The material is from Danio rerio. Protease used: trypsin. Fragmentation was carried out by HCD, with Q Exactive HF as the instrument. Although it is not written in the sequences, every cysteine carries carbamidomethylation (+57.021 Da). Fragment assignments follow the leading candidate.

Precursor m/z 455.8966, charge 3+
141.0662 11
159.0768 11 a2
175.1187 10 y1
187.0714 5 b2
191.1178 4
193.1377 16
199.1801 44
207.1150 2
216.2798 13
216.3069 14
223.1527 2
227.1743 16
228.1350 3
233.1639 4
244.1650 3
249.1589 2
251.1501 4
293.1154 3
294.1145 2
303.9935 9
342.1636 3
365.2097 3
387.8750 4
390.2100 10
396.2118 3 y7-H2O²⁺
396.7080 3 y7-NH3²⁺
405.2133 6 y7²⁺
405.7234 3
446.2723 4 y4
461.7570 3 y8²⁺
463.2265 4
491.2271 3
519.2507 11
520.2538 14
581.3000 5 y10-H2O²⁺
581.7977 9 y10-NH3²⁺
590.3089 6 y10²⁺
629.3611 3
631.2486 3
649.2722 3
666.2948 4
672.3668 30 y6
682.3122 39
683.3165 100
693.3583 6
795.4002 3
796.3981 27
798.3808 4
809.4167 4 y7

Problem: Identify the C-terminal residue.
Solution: Arginine (R)

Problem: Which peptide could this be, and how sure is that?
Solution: GEQELHPETAVR, probability 0.99

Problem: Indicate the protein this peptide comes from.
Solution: Microtubule-associated protein (map2, A0A8M3AW90), residues 88 to 99.

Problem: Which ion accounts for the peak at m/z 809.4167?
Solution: Ion y7 is the peak at m/z 809.4167: the last 7 residues (HPETAVR), charge 1+.